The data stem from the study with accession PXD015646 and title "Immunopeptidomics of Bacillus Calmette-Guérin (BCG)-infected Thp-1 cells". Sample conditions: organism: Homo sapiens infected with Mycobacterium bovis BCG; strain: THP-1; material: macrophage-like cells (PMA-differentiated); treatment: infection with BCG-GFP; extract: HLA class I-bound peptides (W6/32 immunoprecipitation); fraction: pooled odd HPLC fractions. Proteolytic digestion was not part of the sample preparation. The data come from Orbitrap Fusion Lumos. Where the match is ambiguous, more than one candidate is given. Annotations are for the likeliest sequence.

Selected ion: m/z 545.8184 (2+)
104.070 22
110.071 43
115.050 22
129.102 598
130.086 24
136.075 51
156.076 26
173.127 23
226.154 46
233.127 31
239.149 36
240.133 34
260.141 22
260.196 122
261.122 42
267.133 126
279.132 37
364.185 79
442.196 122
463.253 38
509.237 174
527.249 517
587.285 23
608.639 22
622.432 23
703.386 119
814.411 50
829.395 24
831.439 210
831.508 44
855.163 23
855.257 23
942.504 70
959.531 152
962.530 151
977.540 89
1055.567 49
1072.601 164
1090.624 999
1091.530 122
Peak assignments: [(260.196, "y2 +KL"), (962.530, "y8"), (260.141, "b2 +KM"), (703.386, "b6"), (831.439, "b7 +Q"), (959.531, "b8 +K"), (587.285, "b5-17"), (814.411, "b7-17"), (942.504, "b8-17"), (1090.624, "prec")]
Interpretation: KMKDTVQKL
Confidence: high
Lower-ranked matches: n/a
Modifications: none; Theoretical neutral mass: 1089.6216 Da; Intensity explained: 42%; Cleavages seen: 5 of 8; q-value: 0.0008; Source protein: Kinetochore protein Nuf2 (NUF2, Q9BZD4); Measured neutral mass: 1089.622 Da